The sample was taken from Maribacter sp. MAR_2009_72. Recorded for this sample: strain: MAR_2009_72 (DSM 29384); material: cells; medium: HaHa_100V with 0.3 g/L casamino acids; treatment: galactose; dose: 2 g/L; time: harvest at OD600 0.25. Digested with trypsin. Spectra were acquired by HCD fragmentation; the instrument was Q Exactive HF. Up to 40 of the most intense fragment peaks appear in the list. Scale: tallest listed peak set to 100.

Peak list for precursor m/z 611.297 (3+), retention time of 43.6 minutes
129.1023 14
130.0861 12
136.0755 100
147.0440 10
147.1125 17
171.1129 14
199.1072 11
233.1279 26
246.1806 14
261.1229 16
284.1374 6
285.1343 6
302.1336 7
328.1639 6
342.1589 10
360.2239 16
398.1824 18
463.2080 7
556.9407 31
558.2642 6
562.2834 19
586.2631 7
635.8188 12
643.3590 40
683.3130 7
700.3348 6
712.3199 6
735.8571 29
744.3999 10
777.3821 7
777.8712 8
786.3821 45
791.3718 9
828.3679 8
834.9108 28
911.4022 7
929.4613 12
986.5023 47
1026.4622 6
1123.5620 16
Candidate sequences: {"YPTAEFHGGQTPWNVK": "99%"}
Theoretical neutral mass: 1830.8689 Da
Matched intensity: 88%
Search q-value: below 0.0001
Measured neutral mass: 1830.869 Da
Stretches of unproven order: G8-Q10, P12-W13
Peaks accounted for: 129.10 (y1-H2O+) | 130.09 (y1-NH3+) | 136.08 (Imm-Y) | 147.11 (y1+) | 171.11 (int(PT-CO)) | 199.11 (int(PT)) | 233.13 (a2+) | 246.18 (y2+) | 261.12 (b2+) | 284.14 (int(PW)) | 285.13 (int(FH)) | 302.13 (int(TAE)) | 360.22 (y3+) | 398.18 (int(PWN)) | 556.94 (y15+++) | 562.28 (y10++) | 586.26 (b11-H2O++) | 635.82 (y11++) | 643.36 (y5+) | 683.31 (int(PTAEFH)) | 700.33 (y12++) | 735.86 (y13++) | 744.40 (y6+) | 777.38 (y14-H2O++) | 777.87 (y14-NH3++) | 786.38 (y14++) | 828.37 (b7-H2O+) | 834.91 (y15++) | 986.50 (y9+) | 1123.56 (y10+)